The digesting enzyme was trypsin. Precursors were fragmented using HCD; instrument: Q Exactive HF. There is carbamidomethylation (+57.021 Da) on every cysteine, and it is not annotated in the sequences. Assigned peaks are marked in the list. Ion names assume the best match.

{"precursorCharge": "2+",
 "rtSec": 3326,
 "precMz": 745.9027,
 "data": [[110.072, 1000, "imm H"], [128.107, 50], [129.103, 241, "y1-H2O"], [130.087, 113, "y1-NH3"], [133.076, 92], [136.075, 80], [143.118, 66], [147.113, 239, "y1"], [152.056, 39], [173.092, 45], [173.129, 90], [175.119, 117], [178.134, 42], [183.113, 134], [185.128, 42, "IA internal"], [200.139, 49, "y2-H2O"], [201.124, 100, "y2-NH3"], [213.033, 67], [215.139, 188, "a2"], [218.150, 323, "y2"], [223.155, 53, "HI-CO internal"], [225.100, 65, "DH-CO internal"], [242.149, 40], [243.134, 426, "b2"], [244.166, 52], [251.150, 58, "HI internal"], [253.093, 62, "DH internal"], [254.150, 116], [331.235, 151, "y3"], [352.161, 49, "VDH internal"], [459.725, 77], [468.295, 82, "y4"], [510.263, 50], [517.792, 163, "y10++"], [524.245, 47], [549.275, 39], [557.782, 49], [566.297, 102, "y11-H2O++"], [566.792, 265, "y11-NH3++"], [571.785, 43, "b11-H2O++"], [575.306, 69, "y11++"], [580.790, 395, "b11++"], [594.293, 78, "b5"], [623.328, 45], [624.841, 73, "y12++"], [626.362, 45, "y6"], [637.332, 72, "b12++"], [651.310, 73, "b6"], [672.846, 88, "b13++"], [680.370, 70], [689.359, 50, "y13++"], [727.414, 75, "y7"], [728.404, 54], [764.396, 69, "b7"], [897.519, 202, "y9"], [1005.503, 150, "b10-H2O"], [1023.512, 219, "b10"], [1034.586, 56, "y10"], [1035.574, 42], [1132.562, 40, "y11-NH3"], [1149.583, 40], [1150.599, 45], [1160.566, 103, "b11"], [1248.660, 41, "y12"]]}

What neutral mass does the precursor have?
Take the m/z, subtract 1.00728, multiply what remains by 2, and you get 1489.791 Da.

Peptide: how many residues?
Residue count: 14.

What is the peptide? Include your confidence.
IEVDHGLTSAHIAK
Reliability: confident, 99%

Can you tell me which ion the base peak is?
The signal at m/z 110.072 is annotated imm H: the immonium ion of histidine.

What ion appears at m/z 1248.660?
What appears at m/z 1248.660 is y12, namely the last 12 residues (VDHGLTSAHIAK), charge 1+.

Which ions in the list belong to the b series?
b2, b5, b6, b7, b10, b11, b12 and b13.